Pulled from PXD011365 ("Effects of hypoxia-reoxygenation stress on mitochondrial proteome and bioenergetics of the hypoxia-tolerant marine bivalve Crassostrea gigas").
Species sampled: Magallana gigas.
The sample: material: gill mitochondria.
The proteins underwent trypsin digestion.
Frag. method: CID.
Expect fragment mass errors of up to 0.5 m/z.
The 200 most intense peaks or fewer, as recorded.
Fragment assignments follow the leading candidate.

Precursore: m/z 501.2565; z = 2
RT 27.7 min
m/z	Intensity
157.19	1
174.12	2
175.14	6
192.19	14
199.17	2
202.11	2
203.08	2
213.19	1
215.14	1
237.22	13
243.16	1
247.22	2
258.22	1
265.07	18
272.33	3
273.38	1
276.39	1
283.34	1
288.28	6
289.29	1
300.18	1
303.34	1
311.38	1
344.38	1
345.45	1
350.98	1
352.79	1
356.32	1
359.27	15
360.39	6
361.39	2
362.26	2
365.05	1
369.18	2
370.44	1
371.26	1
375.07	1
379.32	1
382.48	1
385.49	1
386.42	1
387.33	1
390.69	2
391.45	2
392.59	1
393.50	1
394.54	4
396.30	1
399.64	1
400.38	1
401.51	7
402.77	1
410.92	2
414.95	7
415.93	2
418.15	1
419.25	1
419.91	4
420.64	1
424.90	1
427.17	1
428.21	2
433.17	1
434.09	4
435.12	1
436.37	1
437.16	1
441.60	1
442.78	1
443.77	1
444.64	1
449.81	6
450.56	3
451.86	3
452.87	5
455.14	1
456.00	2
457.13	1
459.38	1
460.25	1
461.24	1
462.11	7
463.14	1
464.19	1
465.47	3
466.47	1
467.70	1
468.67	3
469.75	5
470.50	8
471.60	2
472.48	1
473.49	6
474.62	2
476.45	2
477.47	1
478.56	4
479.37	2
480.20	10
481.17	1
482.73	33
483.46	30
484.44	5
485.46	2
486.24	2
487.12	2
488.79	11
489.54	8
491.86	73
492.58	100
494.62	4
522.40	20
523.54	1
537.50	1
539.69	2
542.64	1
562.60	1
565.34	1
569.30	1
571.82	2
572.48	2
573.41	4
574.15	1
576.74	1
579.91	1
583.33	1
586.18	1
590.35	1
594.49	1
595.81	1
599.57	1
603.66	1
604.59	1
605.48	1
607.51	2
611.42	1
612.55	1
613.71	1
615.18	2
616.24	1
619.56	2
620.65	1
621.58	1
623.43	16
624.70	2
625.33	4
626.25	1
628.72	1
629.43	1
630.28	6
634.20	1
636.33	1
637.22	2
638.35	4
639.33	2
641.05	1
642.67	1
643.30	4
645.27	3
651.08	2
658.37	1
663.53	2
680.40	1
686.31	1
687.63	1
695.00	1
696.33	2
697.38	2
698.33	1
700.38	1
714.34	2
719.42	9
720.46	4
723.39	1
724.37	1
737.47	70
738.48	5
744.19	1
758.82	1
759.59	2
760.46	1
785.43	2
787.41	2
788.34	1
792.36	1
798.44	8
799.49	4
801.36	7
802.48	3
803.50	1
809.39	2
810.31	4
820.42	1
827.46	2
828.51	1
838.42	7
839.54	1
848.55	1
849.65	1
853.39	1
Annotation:
- y1, 175.14
- y2, 288.28
- y3, 359.27
- y4, 522.40
- y5, 623.43
- y6, 737.47
- y7, 838.42
- b2, 265.07
- b4, 480.20
- b5, 643.30
- b6, 714.34
- y6-H2O, 719.42
- b3-NH3, 362.26
- b5-H2O, 625.33
- b6-H2O, 696.33
- b7-H2O, 809.39
- a2, 237.22
- p-H2O(2+), 492.58
- b4 isotope, 481.17
- y4 isotope, 523.54
- b5-H2O isotope, 626.25
- y6 isotope, 738.48
- y7 isotope, 839.54
Peptide: YTNTYAIR 99%
Precursor mass error: +0.7 ppm
Bonds covered: 7 of 7
Species: Magallana gigas
Observed mass: 1000.498 Da
Residues the ladder does not order: none